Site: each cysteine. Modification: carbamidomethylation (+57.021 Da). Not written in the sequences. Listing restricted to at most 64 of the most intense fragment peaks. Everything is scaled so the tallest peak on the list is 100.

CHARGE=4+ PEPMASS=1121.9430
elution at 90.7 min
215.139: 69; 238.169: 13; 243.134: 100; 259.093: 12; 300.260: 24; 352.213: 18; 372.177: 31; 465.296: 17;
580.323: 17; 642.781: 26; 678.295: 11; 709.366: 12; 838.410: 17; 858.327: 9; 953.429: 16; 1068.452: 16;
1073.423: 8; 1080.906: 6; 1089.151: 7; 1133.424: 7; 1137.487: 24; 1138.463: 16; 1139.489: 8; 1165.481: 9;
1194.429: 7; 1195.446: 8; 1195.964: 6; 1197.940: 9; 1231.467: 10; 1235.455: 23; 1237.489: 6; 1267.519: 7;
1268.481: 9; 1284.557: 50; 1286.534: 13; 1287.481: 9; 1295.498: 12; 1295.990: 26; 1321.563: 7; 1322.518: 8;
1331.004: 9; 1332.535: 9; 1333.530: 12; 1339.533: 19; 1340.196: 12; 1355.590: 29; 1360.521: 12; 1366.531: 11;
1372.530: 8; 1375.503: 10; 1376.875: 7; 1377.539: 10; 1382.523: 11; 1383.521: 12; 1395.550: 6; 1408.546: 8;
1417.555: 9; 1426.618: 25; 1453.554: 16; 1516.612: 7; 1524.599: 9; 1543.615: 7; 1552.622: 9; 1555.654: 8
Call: IEEPVSMEMDNHMSDK(+4.03)DESCYDNAEAAFS(+79.97)DDEEDLNSK(+4.03) (prob. 0.90)
Formula: C177H259[2H]8N46O80PS4; Calculated monoisotopic mass: 4483.7361 Da; Error: +1.5 ppm; Share of listed intensity explained: 65%; Source protein: Integrator complex subunit 3 (INTS3, Q68E01); Measured neutral mass: 4483.743 Da; Order not shown by the fragments: I1-E2, V5-M13, S14-E25, S37-K38
Identified fragments:
mz,ion
215.139,a2
238.169,y2
243.134,b2
259.093,int(EE)
352.213,y3
372.177,b3
465.296,y4
580.323,y5
642.781,y11-H3PO4(2+)
678.295,y12-H3PO4(2+)
709.366,y6
838.410,y7
953.429,y8
1068.452,y9
1137.487,y10-H3PO4
1235.455,y10
1284.557,y11-H3PO4
1321.563,y23-H3PO4(2+)
1339.533,y34(3+)
1355.590,y12-H3PO4
1372.530,b23-NH3(2+)
1382.523,y11
1383.521,y11+i
1395.550,b12-NH3
1426.618,y13-H3PO4
1453.554,y12
1516.612,b26(2+)
1524.599,y13
1543.615,b13
1555.654,y14-H3PO4

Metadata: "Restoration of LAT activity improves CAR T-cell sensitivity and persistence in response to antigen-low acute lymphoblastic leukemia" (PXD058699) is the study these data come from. The origin of the sample is Homo sapiens. Recorded for this sample: strain: Jurkat (CD22BBz CAR clone) co-incubated with NALM6; material: cells; time: 15 min co-incubation; extract: phosphopeptides (TiO2 and Fe-NTA enrichment); fraction: high pH fraction 5. The digestion used trypsin. Acquisition details: instrument Q Exactive HF-X, fragmentation HCD.